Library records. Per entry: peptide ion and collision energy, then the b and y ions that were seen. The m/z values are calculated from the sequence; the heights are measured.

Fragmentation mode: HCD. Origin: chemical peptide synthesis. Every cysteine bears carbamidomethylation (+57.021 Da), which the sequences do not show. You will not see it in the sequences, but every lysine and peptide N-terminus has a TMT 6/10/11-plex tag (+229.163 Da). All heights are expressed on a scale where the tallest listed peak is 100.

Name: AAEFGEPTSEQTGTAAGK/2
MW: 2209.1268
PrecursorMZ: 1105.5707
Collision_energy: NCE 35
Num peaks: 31
301.207 31 b1
372.244 27 b2
376.276 20 y1
433.297 43 y2
501.287 61 b3
504.334 31 y3
575.371 24 y4
648.355 32 b4
676.419 11 y5
688.865 4 y12 2+
705.377 34 b5
733.441 32 y6
834.419 100 b6
931.472 6 b7
962.547 21 y8
1032.520 11 b8
1119.552 6 b9
1178.621 16 y10
1248.595 15 b10
1279.669 6 y11
1376.722 85 y12
1477.701 6 b12
1505.765 6 y13
1534.722 4 b13
1562.786 17 y14
1635.770 7 b14
1706.807 6 b15
1709.854 11 y15
1777.844 5 b16
1838.897 4 y16
1909.934 5 y17

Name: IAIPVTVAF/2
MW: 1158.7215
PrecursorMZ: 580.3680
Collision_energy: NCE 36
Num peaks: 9
166.086 12 y1
237.123 8 y2
343.254 5 b1
414.291 20 b2
527.375 100 b3
624.428 3 b4
723.497 22 b5
824.544 27 b6
923.613 1 b7

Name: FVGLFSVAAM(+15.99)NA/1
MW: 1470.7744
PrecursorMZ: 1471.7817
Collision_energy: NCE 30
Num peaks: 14
351.133 5 y3
377.239 37 b1
422.170 3 y4
476.307 39 b2
493.208 3 y5
533.328 41 b3
646.413 78 b4
793.481 80 b5
880.513 100 b6
979.581 62 b7
1050.619 90 b8
1121.656 60 b9
1268.691 6 b10
1382.734 5 b11

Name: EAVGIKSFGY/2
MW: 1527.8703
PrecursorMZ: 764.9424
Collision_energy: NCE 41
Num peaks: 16
182.081 2 y1
239.103 2 y2
359.213 84 b1
430.250 97 b2
528.845 20 b6 2+
529.318 52 b3
572.361 13 b7 2+
586.340 100 b4
645.895 5 b8 2+
674.405 3 b9 2+
699.424 37 b5
830.461 27 y5
943.545 7 y6
1000.567 21 y7
1099.635 7 y8
1170.672 10 y9

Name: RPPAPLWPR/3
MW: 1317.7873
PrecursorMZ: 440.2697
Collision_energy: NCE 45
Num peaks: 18
175.119 100 y1
193.639 10 b1 2+
242.166 7 b2 2+
272.172 44 y2
290.692 8 b3 2+
326.211 21 b4 2+
374.737 37 b5 2+
386.271 20 b1
431.279 18 b6 2+
458.251 28 y3
524.319 4 b7 2+
571.335 26 y4
651.414 10 b4
668.388 47 y5
739.425 12 y6
836.478 12 y7
861.551 8 b6
933.531 18 y8

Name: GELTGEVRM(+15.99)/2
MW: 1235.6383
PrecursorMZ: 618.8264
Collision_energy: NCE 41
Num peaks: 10
166.053 5 y1
287.192 9 b1
416.234 42 b2
421.223 7 y3
529.318 31 b3
536.303 14 b8 2+
630.366 30 b4
687.387 45 b5
816.430 100 b6
915.498 23 b7

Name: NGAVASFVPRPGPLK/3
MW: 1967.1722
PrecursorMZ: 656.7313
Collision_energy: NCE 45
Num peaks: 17
293.710 6 y3 2+
344.213 26 b1
376.276 100 y1
401.235 23 b2
472.272 58 b3
489.360 12 y2
497.324 11 y7 2+
571.340 49 b4
642.377 39 b5
729.409 62 b6
740.487 67 y5
876.478 21 b7
975.546 11 b8
993.641 14 y7
1092.709 7 y8
1326.810 9 y10
1397.847 14 y11

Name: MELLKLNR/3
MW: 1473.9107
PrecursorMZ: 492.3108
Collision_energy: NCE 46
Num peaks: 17
175.119 71 y1
289.162 11 y2
361.211 28 b1
380.256 2 y4 2+
402.246 14 y3
436.798 3 y5 2+
490.253 100 b2
493.340 6 y6 2+
537.343 28 b5 2+
557.861 5 y7 2+
593.885 1 b6 2+
603.337 66 b3
716.421 30 b4
759.504 3 y4
872.588 4 y5
985.672 3 y6
1114.715 4 y7